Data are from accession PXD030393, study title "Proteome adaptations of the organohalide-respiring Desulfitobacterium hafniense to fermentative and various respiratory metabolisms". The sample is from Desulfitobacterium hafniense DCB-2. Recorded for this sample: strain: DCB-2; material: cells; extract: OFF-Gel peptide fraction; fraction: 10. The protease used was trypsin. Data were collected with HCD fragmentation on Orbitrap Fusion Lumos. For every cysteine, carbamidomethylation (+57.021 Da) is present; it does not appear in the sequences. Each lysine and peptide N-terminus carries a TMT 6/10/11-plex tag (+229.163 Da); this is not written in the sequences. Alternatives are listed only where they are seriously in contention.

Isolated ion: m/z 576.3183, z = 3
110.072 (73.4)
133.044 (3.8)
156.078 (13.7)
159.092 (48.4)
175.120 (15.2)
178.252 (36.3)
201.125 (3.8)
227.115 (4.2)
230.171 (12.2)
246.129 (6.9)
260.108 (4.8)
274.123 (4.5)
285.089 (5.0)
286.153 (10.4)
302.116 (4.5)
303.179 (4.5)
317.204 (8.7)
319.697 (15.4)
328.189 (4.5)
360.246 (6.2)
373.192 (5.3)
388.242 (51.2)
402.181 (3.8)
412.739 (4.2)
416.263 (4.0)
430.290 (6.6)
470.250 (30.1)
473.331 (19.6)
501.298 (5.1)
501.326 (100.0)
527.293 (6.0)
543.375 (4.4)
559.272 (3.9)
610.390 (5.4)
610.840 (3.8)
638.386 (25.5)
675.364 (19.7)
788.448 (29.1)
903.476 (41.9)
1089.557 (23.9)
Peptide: SAIHWDLVCIQR (confidence 0.99)
Chemical formula: C74[13C]4H124N21[15N]O20S
Mass error: +8.3 ppm
Explained intensity: 87%
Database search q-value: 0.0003
Source protein: Putative aminopeptidase (Dhaf_2391, B8FTI6)
Protein positions: 324-335
Observed mass: 1725.933 Da
Order taken from the database: V8-C9
Peak annotations:
y1: 175.120
y2: 303.179
y3: 416.263
y5: 675.364
y6: 788.448
y7: 903.476
y8: 1089.557
b1: 317.204
b2: 388.242
b3: 501.326
b4: 638.386
b4^2+: 319.697
b5^2+: 412.739
b6^2+: 470.250
y2-17: 286.153
y4-17: 559.272
a2: 360.246
a3: 473.331
a4: 610.390
int CI-28: 246.129
int VC: 260.108
int CI: 274.123
int WD: 302.116
int DLV: 328.189
int LVC: 373.192
int CIQ: 402.181
H immonium: 110.072
C(cam) immonium: 133.044
W immonium: 159.092
whole tag: 230.171